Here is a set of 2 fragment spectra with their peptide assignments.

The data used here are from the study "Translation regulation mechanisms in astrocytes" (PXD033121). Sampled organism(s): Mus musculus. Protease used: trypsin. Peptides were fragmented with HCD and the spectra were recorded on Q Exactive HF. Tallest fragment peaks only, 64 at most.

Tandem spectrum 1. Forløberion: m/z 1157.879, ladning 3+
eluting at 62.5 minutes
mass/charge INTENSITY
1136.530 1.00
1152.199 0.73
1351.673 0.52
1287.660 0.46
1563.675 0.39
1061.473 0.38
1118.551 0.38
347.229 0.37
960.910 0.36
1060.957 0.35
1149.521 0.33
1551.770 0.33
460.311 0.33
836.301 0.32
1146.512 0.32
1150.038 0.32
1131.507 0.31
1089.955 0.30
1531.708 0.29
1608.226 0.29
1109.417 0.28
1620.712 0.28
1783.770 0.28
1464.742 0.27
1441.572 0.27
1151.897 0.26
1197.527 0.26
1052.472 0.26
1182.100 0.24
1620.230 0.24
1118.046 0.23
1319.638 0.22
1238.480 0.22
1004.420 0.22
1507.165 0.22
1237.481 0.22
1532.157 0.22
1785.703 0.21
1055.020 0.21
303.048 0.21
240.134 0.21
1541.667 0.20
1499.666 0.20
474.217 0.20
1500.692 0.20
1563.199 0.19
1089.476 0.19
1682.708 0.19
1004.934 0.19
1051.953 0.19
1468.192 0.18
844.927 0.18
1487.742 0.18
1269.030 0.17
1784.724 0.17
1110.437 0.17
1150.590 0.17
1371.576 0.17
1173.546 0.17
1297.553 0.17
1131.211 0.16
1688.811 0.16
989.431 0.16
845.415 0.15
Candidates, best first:
1. KESESC[+57.0215]DC[+57.0215]LQGFQLTHSLGGGTGSGM[+15.9949]GTLLISK (good)
Mods: carbamidomethylation on C6, carbamidomethylation on C8 and oxidation on M26
Peaks accounted for: 240.134: b2-H2O, 347.229: y3, 460.311: y4, 474.217: b4, 836.301: b7, 844.927: y18 2+, 960.910: b16 2+, 1004.420: b17 2+, 1051.953: b18-H2O 2+, 1052.472: b18-NH3 2+, 1060.957: b18 2+, 1089.476: b19 2+, 1109.417: b9, 1146.512: b21 2+, 1151.897: precursor-H2O 3+, 1152.199: precursor-NH3 3+, 1182.100: y24 2+, 1237.481: b10, 1238.480: b10 13C, 1297.553: b25 2+, 1351.673: y15, 1441.572: b12, 1563.199: b30 2+, 1682.708: b14, 1783.770: b15

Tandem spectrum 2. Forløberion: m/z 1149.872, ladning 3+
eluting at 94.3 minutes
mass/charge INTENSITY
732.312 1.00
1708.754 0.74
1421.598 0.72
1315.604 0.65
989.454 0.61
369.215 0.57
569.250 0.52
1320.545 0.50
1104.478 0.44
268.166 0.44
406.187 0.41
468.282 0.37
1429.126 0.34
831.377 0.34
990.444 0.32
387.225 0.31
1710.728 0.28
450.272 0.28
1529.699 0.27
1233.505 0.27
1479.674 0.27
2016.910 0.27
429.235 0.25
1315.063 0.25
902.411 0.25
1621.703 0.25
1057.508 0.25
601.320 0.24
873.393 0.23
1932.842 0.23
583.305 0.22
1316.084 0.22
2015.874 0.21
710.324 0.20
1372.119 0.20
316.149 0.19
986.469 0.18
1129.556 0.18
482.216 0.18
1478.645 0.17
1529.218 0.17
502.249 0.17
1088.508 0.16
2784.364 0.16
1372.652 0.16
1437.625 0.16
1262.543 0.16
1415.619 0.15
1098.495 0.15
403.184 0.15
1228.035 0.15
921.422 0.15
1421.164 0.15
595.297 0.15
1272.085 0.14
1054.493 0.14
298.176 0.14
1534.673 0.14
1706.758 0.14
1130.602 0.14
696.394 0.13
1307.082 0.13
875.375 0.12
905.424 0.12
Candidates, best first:
1. ATLTADKSSSTAYMELRSLTSEDSAVYYC[+57.0215]AR (good)
Mods: carbamidomethylation on C29
Peaks accounted for: 268.166: b3-H2O, 369.215: b4-H2O, 387.225: b4, 406.187: y3, 569.250: y4, 732.312: y5, 831.377: y6, 902.411: y7, 905.424: b17-NH3 2+, 989.454: y8, 1104.478: y9, 1233.505: y10, 1320.545: y11, 1421.598: y12, 1534.673: y13, 1621.703: y14